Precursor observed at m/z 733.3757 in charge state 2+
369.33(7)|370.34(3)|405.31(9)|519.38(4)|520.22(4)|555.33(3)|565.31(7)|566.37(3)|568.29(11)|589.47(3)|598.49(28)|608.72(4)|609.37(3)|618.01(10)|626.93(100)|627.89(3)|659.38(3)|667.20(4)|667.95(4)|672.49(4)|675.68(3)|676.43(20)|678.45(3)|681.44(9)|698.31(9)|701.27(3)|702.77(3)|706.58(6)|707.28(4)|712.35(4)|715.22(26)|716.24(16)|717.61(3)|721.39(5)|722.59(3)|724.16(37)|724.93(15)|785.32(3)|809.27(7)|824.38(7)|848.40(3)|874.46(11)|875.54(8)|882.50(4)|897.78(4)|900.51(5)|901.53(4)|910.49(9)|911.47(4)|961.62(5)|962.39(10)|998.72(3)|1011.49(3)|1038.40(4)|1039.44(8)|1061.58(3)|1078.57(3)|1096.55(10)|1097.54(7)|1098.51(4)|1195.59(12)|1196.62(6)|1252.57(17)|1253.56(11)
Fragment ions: 405.31 [y3] | 568.29 [y4] | 681.44 [y5] | 910.49 [y7] | 1011.49 [y8] | 1195.59 [y10] | 598.49 [y10 2+] | 1252.57 [y11] | 626.93 [y11 2+] | 676.43 [y12 2+] | 785.32 [b8] | 1061.58 [b10] | 618.01 [y11-H2O 2+] | 724.16 [precursor-H2O 2+] | 911.47 [y7 isotope] | 1196.62 [y10 isotope] | 1253.56 [y11 isotope]
Interpretation: NVGPSTTQLYMVR
Confidence: high, 99%
Mods: none
Error: -1.8 ppm
Explained intensity: 52%
Bonds covered: 8 of 12
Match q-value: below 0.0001
Neutral mass: 1464.737 Da
Order taken from the database: P4-S5, T7-Q8, M11-R13

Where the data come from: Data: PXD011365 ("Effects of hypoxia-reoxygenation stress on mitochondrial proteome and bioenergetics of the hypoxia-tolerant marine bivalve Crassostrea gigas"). Sample: Magallana gigas. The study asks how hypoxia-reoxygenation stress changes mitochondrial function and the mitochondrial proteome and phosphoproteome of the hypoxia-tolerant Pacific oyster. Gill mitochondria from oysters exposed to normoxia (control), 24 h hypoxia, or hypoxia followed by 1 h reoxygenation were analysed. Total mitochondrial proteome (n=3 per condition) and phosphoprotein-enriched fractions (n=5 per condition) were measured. The peptides result from digestion with trypsin. The fragment scans are low resolution (about ±0.5 m/z).